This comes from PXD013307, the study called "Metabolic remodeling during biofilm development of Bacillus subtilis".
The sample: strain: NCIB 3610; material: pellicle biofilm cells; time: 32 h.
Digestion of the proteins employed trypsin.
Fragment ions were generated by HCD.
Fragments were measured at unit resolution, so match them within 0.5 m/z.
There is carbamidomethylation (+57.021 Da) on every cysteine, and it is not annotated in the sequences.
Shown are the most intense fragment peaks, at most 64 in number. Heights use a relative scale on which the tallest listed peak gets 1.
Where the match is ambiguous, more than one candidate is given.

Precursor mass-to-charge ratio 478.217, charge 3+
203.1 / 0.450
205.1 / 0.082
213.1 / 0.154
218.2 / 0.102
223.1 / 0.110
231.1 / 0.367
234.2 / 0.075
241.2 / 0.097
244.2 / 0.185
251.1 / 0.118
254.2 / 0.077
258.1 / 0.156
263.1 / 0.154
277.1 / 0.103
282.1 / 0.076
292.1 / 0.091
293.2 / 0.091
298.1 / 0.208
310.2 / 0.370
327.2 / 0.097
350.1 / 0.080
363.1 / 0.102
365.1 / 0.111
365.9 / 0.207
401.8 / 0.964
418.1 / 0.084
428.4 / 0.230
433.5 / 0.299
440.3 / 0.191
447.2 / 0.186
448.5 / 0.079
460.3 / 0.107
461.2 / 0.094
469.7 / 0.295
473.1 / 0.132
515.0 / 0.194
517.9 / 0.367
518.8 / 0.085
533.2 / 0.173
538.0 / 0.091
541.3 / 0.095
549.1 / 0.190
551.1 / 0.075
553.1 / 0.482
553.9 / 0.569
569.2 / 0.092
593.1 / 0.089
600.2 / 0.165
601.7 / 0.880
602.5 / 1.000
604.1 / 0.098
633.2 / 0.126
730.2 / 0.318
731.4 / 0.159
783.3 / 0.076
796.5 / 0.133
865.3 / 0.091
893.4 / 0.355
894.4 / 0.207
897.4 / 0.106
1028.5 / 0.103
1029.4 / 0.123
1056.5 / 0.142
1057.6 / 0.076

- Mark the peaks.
  y_2+ +YK at 310.2 | y_3+ +Y at 473.1 | y_4+ +E at 602.5 | y_7++ +FRE at 517.9 | y_8++ +A at 553.1 | y_9++ +P at 601.7 | y_9+++ at 401.8 | b_2+ +DD at 231.1 | b_2-H2O+ at 213.1 | a_2+ at 203.1

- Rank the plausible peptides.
  DDPAFREEYYK
ID confidence: confident, 99%

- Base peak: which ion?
  mz=602.5; ion=y_4+; description=the last 4 residues (EYYK), charge 1+

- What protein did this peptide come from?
  Tryptophan synthase beta chain (trpB, P07600), residues 39 to 49.

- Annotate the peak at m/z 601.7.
  m/z 601.7 is labelled y_9++, which refers to the last 9 residues (PAFREEYYK), charge 2+.

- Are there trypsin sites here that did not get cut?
  Cleavage was missed after R6, for a total of 1.